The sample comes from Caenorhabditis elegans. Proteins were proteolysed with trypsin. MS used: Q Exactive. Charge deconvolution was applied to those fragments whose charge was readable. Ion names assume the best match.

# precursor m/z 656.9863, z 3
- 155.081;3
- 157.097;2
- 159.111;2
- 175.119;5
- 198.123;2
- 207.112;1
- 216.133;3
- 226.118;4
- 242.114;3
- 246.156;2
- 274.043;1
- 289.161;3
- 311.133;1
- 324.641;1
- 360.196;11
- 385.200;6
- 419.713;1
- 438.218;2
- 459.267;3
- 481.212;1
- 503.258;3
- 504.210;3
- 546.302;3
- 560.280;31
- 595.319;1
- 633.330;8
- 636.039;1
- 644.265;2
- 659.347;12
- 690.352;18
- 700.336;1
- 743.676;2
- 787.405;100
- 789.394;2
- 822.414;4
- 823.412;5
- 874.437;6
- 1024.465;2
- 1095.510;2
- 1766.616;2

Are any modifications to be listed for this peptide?
The answer is no.

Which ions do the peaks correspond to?
y1 +R 175.119 | y3 +GG 289.161 | y4 +A 360.196 | y5 +V 459.267 | y6 +S 546.302 | y7 +S 633.330 | y8 +G 690.352 | y9 +P 787.405 | y10 +S 874.437 | b9 1024.465 | b10 +A 1095.510 | y9-H2O^2+ 385.200 | a2 207.112 | int. PG 155.081 | int. PQ-CO 198.123 | int. SK 216.133 | int. PQ 226.118 | int. SPG 242.114 | int. PQYD 504.210

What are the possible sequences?
FSKPQYDSAASPGSSVAGGR - 0.99

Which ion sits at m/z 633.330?
m/z 633.330 is identified as y7, representing the last 7 residues (SSVAGGR), charge 1+.

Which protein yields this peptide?
HEAT repeat-containing protein 1 homolog (toe-1, Q23495), residues 1179 to 1198.

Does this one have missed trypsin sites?
It has none.

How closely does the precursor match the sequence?
Since the calculated m/z is 656.9852, the error works out to +1.7 ppm.